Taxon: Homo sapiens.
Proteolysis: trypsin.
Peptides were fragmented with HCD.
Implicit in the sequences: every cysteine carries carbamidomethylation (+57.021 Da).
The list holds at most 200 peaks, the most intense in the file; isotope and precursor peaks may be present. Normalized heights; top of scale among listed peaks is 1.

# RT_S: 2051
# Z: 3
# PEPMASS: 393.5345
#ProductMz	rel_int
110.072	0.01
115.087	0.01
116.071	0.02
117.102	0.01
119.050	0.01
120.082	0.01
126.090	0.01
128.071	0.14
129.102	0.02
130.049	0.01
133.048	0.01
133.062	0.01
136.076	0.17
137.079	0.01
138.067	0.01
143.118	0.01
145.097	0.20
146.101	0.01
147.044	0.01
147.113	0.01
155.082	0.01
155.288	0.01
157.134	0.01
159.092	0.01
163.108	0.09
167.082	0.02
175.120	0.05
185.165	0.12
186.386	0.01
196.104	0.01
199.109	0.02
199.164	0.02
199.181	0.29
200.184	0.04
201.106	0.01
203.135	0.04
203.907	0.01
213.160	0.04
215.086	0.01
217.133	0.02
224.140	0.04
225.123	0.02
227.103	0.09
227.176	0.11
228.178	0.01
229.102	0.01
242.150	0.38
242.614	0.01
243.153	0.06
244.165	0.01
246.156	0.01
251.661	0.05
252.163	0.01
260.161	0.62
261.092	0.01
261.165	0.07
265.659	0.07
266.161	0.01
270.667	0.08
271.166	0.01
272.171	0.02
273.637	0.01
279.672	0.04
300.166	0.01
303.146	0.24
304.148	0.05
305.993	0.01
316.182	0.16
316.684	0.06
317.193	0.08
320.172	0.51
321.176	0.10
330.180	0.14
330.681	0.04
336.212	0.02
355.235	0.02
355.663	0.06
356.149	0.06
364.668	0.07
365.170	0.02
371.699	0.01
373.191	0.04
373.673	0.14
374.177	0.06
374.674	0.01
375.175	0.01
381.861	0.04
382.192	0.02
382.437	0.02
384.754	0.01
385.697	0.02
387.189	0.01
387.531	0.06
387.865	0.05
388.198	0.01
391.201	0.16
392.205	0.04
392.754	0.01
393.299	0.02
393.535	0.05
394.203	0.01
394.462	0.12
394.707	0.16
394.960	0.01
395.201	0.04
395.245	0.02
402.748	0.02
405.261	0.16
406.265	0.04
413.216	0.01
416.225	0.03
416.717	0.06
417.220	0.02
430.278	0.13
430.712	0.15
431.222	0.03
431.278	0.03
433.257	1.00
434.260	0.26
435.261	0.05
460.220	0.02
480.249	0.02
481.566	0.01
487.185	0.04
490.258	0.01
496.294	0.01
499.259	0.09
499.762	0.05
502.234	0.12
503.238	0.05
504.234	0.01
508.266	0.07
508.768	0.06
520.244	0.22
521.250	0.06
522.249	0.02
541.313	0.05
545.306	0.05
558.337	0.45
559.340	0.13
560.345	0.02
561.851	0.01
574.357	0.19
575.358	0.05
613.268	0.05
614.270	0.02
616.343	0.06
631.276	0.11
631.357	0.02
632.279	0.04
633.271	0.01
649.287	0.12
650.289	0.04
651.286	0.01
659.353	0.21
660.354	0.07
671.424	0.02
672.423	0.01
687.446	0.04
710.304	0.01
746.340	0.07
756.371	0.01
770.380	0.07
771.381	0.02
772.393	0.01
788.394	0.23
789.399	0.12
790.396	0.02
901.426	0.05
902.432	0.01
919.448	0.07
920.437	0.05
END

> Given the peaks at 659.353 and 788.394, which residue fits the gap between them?
The gap is 129.041, which matches glutamate (E), residue mass 129.043.

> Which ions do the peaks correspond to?
129.102: y1-H2O
136.076: imm Y
137.079: imm Y+i
147.113: y1
196.104: y3²⁺
199.109: internal PE-CO
217.133: b3²⁺
227.103: internal PE
244.165: y2
265.659: b4²⁺
266.161: b4²⁺+i
303.146: b2-NH3
304.148: b2-NH3+i
320.172: b2
321.176: b2+i
330.180: b5²⁺
330.681: b5²⁺+i
364.668: y6-H2O²⁺
365.170: y6-H2O²⁺+i
373.191: y3-H2O
373.673: y6²⁺
374.177: y6²⁺+i
385.697: b6-H2O²⁺
387.531: p-H2O³⁺
387.865: p-H2O³⁺+i
388.198: p-H2O³⁺+2i
391.201: y3
392.205: y3+i
393.535: p³⁺
405.261: a3
406.265: a3+i
433.257: b3
434.260: b3+i
435.261: b3+2i
499.259: y8-H2O²⁺
499.762: y8-H2O²⁺+i
502.234: y4-H2O
503.238: y4-H2O+i
508.266: y8²⁺
508.768: y8²⁺+i
520.244: y4
521.250: y4+i
522.249: y4+2i
631.276: y5-H2O
631.357: a5
632.279: y5-H2O+i
649.287: y5
650.289: y5+i
651.286: y5+2i
659.353: b5
660.354: b5+i
746.340: y6
770.380: b6-H2O
771.381: b6-H2O+i
788.394: b6
789.399: b6+i
790.396: b6+2i

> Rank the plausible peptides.
YRIPEEM[Oxidation]PK
Est. probability: 0.85
Competing matches: YRIPEEMP[Oxidation]K [0.15]

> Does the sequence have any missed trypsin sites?
1 missed, following R2.

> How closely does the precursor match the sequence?
Against the calculated m/z of 393.5340, the error is +1.3 ppm.